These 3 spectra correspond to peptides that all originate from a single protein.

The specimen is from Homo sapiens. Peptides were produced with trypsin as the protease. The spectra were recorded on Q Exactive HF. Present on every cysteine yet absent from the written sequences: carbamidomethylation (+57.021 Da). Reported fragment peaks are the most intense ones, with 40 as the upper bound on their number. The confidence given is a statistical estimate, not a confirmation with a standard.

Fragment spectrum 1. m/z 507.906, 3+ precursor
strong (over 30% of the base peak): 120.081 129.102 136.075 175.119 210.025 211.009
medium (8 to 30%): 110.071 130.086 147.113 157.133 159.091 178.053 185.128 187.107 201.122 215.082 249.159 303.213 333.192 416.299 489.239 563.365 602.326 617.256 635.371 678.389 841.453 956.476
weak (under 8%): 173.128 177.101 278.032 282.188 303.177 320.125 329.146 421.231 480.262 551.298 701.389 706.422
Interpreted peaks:
- 175.12: y1 +R
- 303.21: y2 +K
- 416.30: y3 +L
- 563.37: y4 +F
- 282.19: y4^2
- 678.39: y5 +D
- 841.45: y6 +Y
- 421.23: y6^2
- 956.48: y7 +D
- 617.26: b6-CH4SO
- 320.13: internal-GFD
- 120.08: imm F
- 136.08: imm Y
Candidates:
#1 M(+15.99)GFDVDYDFLKR: 0.99

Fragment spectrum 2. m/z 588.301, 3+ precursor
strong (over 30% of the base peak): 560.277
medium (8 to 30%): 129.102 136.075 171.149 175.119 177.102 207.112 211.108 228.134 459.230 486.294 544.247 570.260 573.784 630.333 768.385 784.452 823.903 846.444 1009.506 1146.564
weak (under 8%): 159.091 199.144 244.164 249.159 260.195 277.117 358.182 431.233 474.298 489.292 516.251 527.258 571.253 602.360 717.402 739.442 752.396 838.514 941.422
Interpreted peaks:
- 175.12: y1 +R
- 489.29: y3 +KW
- 717.40: y5 +EV
- 846.44: y6 +Q(+0.98)
- 1009.51: y7 +Y
- 1146.56: y8 +H
- 573.78: y8^2
- 630.33: y9^2 +L
- 768.39: y11^2 +FE
- 228.13: b2 +VQ
- 459.23: b7^2
- 823.90: y12-NH3^2
- 211.11: b2-NH3
- 277.12: internal-FE
- 527.26: internal-FELH
- 136.08: imm Y
- 159.09: imm W
Candidates:
#1 VQFELHYQ(+0.98)EVKWR: 0.99

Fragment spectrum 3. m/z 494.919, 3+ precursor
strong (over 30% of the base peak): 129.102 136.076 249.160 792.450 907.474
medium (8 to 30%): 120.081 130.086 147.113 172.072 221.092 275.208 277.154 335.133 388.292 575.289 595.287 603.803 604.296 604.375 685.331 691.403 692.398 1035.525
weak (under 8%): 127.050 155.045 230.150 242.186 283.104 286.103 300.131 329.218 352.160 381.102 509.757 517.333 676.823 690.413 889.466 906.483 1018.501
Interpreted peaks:
- 147.11: y1 +K
- 275.21: y2 +K
- 388.29: y3 +L
- 517.33: y4 +Q(+0.98)
- 604.38: y5 +S
- 691.40: y6 +S
- 792.45: y7 +T
- 907.47: y8 +D
- 1035.53: y9 +Q
- 575.29: y10^2 +N
- 603.80: y11^2 +G
- 685.33: y12^2 +Y
- 277.15: b2 +IY
- 129.10: y1-H2O
- 130.09: y1-NH3
- 889.47: y8-H2O
- 1018.50: y9-NH3
- 509.76: y9-NH3^2
- 595.29: y11-NH3^2
- 676.82: y12-NH3^2
- 249.16: a2
- 172.07: internal-GN
- 221.09: internal-YG
- 242.19: internal-LK
- 300.13: internal-GNQ
- 335.13: internal-YGN
- 136.08: imm Y
Candidates:
#1 IYGNQDTSSQ(+0.98)LKK: 0.99

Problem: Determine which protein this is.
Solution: Inter-alpha-trypsin inhibitor heavy chain H2 (ITIH2, P19823).

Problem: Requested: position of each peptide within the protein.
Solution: VQFELHYQEVKWR (177-189), MGFDVDYDFLKR (453-464), IYGNQDTSSQLKK (476-488).

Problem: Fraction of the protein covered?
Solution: 38 of 946 residues, which is 4%.